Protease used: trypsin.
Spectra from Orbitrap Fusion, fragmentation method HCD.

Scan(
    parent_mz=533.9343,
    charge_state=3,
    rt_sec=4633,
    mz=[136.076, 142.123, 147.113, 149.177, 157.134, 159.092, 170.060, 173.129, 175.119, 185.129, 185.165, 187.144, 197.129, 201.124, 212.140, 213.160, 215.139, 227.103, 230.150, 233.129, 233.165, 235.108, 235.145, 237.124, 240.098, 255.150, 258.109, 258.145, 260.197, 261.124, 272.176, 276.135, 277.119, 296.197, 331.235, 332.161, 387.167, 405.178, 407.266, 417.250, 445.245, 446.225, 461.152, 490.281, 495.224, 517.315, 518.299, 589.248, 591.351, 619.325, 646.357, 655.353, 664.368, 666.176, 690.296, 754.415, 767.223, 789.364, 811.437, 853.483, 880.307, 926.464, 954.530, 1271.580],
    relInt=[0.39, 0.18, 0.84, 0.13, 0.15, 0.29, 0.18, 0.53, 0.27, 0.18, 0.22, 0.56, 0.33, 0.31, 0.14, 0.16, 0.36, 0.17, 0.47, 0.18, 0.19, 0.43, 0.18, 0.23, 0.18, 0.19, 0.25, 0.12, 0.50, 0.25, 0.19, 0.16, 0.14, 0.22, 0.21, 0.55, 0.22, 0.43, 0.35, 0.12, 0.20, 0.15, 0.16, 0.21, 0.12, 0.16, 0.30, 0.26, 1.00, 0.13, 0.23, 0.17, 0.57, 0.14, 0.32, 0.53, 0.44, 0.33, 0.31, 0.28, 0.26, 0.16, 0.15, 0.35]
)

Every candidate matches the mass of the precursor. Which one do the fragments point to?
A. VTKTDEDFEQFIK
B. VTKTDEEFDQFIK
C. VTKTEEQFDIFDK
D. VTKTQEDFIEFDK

The peptide is VTKTDEDFEQFIK (A).

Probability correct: 99%
Explained peaks:
y1: 147.113
y5: 664.368
a2: 173.129
y2: 260.197
int. FEQ: 405.178
y3: 407.266
y10: 1271.580
b7: 789.364
y6: 811.437
b2: 201.124
y4-NH3: 518.299
y5-H2O: 646.357
int. FEQ-H2O: 387.167
y4-H2O: 517.315
y7: 926.464
int. TDED: 461.152
int. TKTD: 446.225